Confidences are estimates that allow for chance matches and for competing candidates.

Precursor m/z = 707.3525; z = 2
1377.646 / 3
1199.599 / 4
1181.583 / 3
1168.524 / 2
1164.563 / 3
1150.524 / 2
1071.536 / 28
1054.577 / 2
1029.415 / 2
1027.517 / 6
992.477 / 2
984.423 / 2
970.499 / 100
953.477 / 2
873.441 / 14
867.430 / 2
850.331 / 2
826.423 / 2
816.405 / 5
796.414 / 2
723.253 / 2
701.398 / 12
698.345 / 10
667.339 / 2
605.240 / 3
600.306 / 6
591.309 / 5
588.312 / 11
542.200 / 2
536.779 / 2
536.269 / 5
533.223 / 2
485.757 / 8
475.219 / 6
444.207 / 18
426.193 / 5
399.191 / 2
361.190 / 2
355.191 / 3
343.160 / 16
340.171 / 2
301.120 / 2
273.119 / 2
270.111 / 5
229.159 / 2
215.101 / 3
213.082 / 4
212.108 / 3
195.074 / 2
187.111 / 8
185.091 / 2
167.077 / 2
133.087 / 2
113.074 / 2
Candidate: DVQTPGDILNADR
Posterior probability: 99%
Modified residues: none
Elemental formula: C58H96N18O23
Matched intensity: 78%
Bonds covered: 9 of 12
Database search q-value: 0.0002
Stretches of unproven order: D1-V2, A11-R13
Peak annotations: 361.190 (y3), 475.219 (y4), 588.312 (y5), 701.398 (y6), 816.405 (y7), 873.441 (y8), 970.499 (y9), 485.757 (y9^2), 1071.536 (y10), 536.269 (y10^2), 1199.599 (y11), 600.306 (y11^2), 215.101 (b2), 343.160 (b3), 444.207 (b4), 273.119 (y2-NH3), 953.477 (y9-NH3), 1181.583 (y11-H2O), 591.309 (y11-H2O^2), 426.193 (b4-H2O), 187.111 (a2), 698.345 (prec-H2O^2)

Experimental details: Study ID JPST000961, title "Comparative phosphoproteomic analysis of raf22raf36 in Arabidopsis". The sample originates from Arabidopsis thaliana. The enzyme used for digestion was trypsin. Spectrometer: TripleTOF 5600.